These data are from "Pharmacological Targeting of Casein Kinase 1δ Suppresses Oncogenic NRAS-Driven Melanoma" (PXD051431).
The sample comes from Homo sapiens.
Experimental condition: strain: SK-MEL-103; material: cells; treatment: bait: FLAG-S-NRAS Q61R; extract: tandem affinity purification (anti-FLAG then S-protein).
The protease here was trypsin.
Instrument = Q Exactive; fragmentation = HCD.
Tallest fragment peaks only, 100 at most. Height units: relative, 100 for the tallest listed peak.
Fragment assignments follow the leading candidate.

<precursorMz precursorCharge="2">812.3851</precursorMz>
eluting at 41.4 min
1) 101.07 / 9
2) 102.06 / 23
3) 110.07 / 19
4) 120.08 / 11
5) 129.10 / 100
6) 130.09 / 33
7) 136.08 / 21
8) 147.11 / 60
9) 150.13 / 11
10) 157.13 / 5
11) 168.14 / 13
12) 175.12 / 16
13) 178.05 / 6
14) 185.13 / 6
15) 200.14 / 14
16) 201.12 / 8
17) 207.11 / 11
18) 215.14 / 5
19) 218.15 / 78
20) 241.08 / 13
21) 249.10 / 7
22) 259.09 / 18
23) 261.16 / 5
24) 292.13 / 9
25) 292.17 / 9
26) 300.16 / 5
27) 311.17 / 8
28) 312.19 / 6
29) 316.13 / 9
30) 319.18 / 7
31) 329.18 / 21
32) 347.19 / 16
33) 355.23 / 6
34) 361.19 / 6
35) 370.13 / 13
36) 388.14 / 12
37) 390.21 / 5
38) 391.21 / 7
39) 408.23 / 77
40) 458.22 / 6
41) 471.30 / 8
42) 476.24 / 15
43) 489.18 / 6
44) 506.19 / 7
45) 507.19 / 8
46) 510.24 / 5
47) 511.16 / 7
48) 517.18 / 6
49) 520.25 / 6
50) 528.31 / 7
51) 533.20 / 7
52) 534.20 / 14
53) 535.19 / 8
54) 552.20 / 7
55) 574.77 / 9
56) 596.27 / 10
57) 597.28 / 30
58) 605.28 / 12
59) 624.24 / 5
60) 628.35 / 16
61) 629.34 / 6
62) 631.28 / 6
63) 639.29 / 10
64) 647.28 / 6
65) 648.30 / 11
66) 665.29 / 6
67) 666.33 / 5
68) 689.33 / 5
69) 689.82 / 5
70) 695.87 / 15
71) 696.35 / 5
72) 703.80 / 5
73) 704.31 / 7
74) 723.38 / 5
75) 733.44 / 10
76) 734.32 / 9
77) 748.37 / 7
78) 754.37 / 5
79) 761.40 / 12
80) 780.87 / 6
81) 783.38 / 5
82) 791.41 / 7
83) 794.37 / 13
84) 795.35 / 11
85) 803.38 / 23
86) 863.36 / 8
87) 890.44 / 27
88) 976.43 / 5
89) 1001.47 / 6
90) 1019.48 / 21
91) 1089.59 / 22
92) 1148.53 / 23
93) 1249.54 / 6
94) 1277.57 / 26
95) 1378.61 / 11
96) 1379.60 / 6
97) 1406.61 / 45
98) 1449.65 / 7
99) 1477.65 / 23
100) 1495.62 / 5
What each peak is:
101.07	imm. Q
102.06	imm. E
120.08	imm. F
129.10	y1-H2O
130.09	y1-NH3
147.11	y1
200.14	y2-H2O
201.12	y2-NH3
207.11	a2
218.15	y2
241.08	int(EE-H2O)
259.09	int(EE)
329.18	y3-H2O
347.19	y3
391.21	b3
458.22	y4-H2O
476.24	y4
510.24	b8^2+
517.18	int(EEEE)
520.25	b4
574.77	b9^2+
605.28	y5
631.28	b5-NH3
639.29	b10^2+
648.30	b5
703.80	b11^2+
704.31	b11^2+ iso1
734.32	y6
761.40	b6
803.38	parent-H2O^2+
863.36	y7
890.44	b7
1001.47	b8-H2O
1019.48	b8
1148.53	b9
1277.57	b10
1378.61	a11
1406.61	b11
1449.65	a12
1477.65	b12
Likeliest peptide: SFREQLEEEEEAK
Estimated confidence: very strong
PTMs: none; Elemental formula: C68H106N18O28; Precursor error: +8.2 ppm; Share of listed intensity explained: 56%; Protein match: Myosin-9 (MYH9, P35579); Residues: 1340-1352; Protein's organism: Homo sapiens; Neutral mass: 1622.756 Da; Cleavage: one end was not made by the enzyme; Order not fixed by the main ion series: S1-R3